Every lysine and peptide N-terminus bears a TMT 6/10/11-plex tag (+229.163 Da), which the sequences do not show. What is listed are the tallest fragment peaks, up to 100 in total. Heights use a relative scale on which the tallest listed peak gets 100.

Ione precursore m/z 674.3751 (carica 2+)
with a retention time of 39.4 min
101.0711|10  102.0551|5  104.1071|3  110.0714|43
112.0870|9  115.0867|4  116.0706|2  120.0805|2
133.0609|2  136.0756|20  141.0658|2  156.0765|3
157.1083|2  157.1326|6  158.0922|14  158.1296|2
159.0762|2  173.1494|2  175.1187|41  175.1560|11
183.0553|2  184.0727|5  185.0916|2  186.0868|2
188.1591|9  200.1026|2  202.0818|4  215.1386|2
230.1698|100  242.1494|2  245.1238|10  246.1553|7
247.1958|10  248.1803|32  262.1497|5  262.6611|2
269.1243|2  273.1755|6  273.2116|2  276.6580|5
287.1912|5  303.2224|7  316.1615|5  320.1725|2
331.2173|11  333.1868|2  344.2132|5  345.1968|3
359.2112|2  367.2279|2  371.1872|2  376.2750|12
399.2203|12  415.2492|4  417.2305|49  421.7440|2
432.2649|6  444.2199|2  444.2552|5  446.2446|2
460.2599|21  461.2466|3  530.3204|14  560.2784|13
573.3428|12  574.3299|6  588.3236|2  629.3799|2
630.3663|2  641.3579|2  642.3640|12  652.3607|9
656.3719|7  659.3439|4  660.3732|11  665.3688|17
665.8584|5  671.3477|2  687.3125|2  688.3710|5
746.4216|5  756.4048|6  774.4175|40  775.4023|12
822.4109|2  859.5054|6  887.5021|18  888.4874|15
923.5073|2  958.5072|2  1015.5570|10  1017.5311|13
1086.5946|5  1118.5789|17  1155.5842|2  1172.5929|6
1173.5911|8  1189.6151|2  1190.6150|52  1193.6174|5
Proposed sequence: TQ[Deamidated]LSNIQASR
How sure: 99%
Modified residues: deamidation on Q2
Calculated monoisotopic mass: 1346.7357 Da
Precursor error: -0.0 ppm
Share of listed intensity explained: 49%
Cleavages seen: 9 of 9
Protein: T-complex protein 1 subunit gamma (PF3D7_1229500, Q8I5C4)
Location: 23-32
Observed mass: 1346.736 Da
Fragment assignments:
230.1698: cleaved tag
175.1187: y1
774.4175: b5
460.2599: b2
887.5021: b6
665.3688: parent-H2O++
888.4874: y8
158.0922: y1-NH3
1017.5311: y9
775.4023: y7
573.3428: b3
642.3640: b4-H2O
331.2173: b1
660.3732: b4
1015.5570: b7
245.1238: y2-NH3
101.0711: immonium Q
112.0870: immonium R-NH3
303.2224: a1
756.4048: b5-H2O
432.2649: a2
574.3299: y5
859.5054: a6
316.1615: y3-NH3
262.1497: y2
665.8584: parent-NH3++
688.3710: y6
1086.5946: b8
746.4216: a5
461.2466: y4
444.2199: y4-NH3
333.1868: y3
157.1083: y1-H2O
671.3477: y6-NH3

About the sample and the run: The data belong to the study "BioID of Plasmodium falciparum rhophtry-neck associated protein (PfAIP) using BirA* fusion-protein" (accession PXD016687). The sample under study is from Plasmodium falciparum. Sample conditions: material: schizont-infected erythrocytes; genotype: PfAIP-2xFKBP-GFP with mCherry-FRB-BirA* ligase; extract: streptavidin enrichment of biotinylated proteins; method: TMT labelling, nanoLC-MS/MS Q Exactive Plus, positive DDA; mixed samples: rapalog-treated and untreated. The proteins underwent trypsin digestion.